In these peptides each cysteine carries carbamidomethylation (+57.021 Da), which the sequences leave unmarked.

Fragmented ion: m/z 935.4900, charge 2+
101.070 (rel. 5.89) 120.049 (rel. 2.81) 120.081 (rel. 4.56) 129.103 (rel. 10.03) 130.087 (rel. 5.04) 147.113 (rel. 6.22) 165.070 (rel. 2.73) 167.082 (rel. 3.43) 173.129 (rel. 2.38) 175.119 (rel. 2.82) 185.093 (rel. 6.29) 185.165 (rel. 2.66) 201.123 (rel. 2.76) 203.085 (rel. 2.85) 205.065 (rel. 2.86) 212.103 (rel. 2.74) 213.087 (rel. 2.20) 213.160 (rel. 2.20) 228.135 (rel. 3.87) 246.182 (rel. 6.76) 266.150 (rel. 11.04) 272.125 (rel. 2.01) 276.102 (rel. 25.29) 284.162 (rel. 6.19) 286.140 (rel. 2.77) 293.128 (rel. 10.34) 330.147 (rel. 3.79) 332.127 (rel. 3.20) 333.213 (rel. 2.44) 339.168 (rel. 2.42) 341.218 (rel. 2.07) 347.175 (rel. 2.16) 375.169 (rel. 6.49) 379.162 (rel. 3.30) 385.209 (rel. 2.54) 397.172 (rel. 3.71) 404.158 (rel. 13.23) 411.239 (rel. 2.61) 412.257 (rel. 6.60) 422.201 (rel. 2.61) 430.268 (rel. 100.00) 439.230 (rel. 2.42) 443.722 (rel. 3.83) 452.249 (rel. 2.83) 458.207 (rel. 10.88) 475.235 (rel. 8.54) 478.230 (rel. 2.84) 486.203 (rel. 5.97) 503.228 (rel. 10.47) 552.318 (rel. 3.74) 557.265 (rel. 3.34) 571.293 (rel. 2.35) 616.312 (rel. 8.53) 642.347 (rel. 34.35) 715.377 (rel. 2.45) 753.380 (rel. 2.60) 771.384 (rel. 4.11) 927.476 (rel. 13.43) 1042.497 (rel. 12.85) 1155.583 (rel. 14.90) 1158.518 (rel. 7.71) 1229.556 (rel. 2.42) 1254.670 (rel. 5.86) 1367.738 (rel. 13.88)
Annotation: y4 at 430.268; y6 at 642.347; b3 at 276.102; y11 at 1155.583; y13 at 1367.738; y9 at 927.476; b4 at 404.158; y10 at 1042.497; internal PSV-H2O at 266.150; b5 at 503.228; y1-H2O at 129.103; a5 at 475.235; b6 at 616.312; y2 at 246.182; y4-H2O at 412.257; internal M[Oxidation]QV at 375.169; internal PS at 185.093; y1 at 147.113; internal PSV at 284.162; b5-NH3 at 486.203; a2 at 101.070; y12 at 1254.670; y1-NH3 at 130.087; y7 at 771.384; internal QV at 228.135; internal PDPS at 397.172; internal PS-H2O at 167.082; internal GM[Oxidation] at 205.065; internal IDG at 286.140; b3-CH4SO at 212.103; internal VL-CO at 185.165; y7-H2O at 753.380; internal VIDG at 385.209; b7 at 715.377; y3 at 333.213; b5-CH4SO at 439.230; internal PD at 213.087; internal VL at 213.160; internal QVL at 341.218; internal DGV at 272.125
Sequence: AGM[Oxidation]QVLVIDGVEPDPSVK
Confidence in the match: secure, 99%
Competing matches: none
Mass error: +5.4 ppm
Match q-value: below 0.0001
Protein match: Alcohol dehydrogenase iron-type/glycerol dehydrogenase GldA domain-containing protein (HMPREF9195_01532, A0AA87TG55)
Protein positions: 55-72
Residues the ladder does not order: A1-M3, G10-V11, P13-D14

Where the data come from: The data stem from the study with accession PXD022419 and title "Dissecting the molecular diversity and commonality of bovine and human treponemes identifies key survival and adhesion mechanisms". The proteins underwent trypsin digestion. The data come from Q Exactive.